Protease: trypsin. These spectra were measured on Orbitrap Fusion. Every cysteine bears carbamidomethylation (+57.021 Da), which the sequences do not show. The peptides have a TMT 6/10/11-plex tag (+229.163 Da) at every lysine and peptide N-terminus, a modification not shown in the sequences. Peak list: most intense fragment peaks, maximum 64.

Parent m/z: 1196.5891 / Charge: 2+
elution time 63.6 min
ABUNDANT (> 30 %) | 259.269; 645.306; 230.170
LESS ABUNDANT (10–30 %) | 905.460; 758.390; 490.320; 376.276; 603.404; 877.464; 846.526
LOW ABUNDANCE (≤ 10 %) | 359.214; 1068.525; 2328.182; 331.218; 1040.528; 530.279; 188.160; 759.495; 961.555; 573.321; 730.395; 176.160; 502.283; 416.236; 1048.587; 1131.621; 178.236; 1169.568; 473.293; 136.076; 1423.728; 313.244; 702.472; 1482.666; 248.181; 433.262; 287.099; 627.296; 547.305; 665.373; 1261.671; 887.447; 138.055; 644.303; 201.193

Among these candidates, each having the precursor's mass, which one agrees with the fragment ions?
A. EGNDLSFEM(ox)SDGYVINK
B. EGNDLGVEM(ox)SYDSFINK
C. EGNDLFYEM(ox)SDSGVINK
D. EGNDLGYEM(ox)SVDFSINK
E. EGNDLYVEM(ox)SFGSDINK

Option C, EGNDLFYEM(ox)SDSGVINK. Match counts for b and y ions: 9 for A, 8 for B, 15 for C, 8 for D and 8 for E.

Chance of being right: 99%
Explained peaks: 136.076 -> imm. Y, 230.170 -> whole tag, 287.099 -> int(GND), 331.218 -> a1+, 359.214 -> b1+, 376.276 -> y1+, 416.236 -> b2+, 473.293 -> y2-NH3+, 490.320 -> y2+, 502.283 -> a3+, 530.279 -> b3+, 603.404 -> y3+, 627.296 -> b4-H2O+, 645.306 -> b4+, 702.472 -> y4+, 730.395 -> a5+, 758.390 -> b5+, 759.495 -> y5+, 846.526 -> y6+, 877.464 -> a6+, 887.447 -> b6-H2O+, 905.460 -> b6+, 961.555 -> y7+, 1040.528 -> a7+, 1048.587 -> y8+, 1068.525 -> b7+, 1131.621 -> y9-CH4SO+, 1423.728 -> y11-CH4SO+, 1482.666 -> b11-CH4SO+